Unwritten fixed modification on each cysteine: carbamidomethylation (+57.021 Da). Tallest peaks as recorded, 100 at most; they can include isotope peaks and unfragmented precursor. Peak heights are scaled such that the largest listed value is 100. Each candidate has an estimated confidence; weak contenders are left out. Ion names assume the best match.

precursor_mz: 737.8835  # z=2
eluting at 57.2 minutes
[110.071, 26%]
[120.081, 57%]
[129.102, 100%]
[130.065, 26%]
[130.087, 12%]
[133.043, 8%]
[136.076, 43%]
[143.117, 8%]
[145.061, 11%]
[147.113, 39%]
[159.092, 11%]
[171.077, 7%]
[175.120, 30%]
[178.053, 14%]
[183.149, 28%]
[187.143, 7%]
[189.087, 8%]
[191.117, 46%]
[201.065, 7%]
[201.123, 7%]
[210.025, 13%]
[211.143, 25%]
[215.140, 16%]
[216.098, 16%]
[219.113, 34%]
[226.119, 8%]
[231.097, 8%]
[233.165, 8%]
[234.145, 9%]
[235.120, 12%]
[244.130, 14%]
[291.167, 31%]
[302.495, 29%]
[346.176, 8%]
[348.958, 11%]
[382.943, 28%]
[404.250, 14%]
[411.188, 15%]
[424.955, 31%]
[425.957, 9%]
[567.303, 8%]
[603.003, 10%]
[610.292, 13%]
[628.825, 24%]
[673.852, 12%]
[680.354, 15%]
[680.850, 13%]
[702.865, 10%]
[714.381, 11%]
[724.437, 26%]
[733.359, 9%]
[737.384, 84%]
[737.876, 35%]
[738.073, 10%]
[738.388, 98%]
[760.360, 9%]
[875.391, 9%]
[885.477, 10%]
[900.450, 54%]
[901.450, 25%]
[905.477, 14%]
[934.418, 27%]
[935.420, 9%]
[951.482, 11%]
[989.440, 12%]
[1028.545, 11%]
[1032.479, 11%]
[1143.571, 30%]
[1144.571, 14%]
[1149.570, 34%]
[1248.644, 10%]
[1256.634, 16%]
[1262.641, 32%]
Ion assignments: 147.11 [y1], 234.15 [y2], 291.17 [y3], 404.25 [y4], 714.38 [y6], 900.45 [y8], 1028.55 [y9], 1143.57 [y10], 628.83 [y11++], 219.11 [b2], 129.10 [y1-H2O], 130.09 [y1-NH3], 191.12 [a2], 120.08 [imm F], 136.08 [imm Y], 901.45 [y8 iso1], 1144.57 [y10 iso1]
Candidate: AFLDKGEFYIGSK (prob. 99%)
Elemental formula: C70H103N15O20 | Theoretical neutral mass: 1473.7504 Da | Precursor error: +1.4 ppm | Intensity explained: 36% | Bond coverage: 9 of 12 | Protein match: Ceruloplasmin (CP, P00450) | Protein positions: 766-778 | Neutral mass: 1473.752 Da | Cleavage: one end was not made by the enzyme | Stretches of unproven order: A1-F2, G6-E7, F8-Y9

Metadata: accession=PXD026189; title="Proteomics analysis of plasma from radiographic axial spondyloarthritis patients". Derived from Homo sapiens. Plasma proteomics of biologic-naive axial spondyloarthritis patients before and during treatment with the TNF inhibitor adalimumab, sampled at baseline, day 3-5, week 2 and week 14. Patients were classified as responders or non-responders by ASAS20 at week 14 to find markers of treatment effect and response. Recorded for this sample: material: depleted plasma; treatment: adalimumab; clinical group: axial spondyloarthritis, responder. Protein digestion was performed with trypsin. The measurements were made on Q Exactive HF.